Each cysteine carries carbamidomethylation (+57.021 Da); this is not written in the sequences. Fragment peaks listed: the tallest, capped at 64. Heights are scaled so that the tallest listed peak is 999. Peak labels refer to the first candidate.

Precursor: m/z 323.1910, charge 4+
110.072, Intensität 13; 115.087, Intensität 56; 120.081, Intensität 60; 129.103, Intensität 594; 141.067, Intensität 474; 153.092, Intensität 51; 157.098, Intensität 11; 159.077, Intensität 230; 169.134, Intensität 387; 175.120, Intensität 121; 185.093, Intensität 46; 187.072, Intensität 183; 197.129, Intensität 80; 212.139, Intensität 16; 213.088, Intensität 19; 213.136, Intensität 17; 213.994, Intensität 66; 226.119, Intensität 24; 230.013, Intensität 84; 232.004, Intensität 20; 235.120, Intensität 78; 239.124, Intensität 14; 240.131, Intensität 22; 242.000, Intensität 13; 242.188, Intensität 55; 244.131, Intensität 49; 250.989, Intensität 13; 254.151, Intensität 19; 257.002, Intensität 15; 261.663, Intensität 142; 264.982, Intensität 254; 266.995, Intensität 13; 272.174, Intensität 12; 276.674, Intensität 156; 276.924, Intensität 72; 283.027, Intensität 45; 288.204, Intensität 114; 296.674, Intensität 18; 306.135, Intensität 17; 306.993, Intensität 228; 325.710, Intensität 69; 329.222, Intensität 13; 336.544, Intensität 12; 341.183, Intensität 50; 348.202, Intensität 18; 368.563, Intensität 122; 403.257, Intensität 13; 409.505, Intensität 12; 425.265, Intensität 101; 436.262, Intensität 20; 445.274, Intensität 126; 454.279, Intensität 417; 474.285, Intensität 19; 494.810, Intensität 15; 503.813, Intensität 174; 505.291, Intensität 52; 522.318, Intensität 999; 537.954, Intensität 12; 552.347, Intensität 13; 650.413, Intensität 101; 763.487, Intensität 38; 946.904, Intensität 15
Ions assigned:
ion	m/z
y1	175.120
y2	288.204
y3	425.265
y3 2+	213.136
y4	522.318
y4 2+	261.663
y5	650.413
y5 2+	325.710
y8 2+	454.279
y9 2+	503.813
y10 3+	368.563
y10 4+	276.674
b2	187.072
y4-NH3	505.291
y8-H2O 2+	445.274
y9-H2O 2+	494.810
a2	159.077
int VG-CO	129.103
int VG	157.098
int PV-CO	169.134
int DP-CO	185.093
int PV	197.129
int DP	213.088
int VGS-H2O	226.119
int PH	235.120
int LK	242.188
int VGS	244.131
int PVG	254.151
int SLK	329.222
int PVGS	341.183
int PHL	348.202
imm H	110.072
y10 4+ isotope	276.924
Possible identities: {"ADPVGSLKPHLR": "99%"}
Mods: none
Theoretical neutral mass: 1288.7252 Da
Mass error: +7.5 ppm
Protein match: Transcription factor Jun (JUN, P05412)
Position in protein: 43-54
Taxon: Homo sapiens
Precursor neutral mass: 1288.735 Da
Stretches of unproven order: A1-D2, G5-L7

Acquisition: Sample organism: Homo sapiens. These are HCD spectra.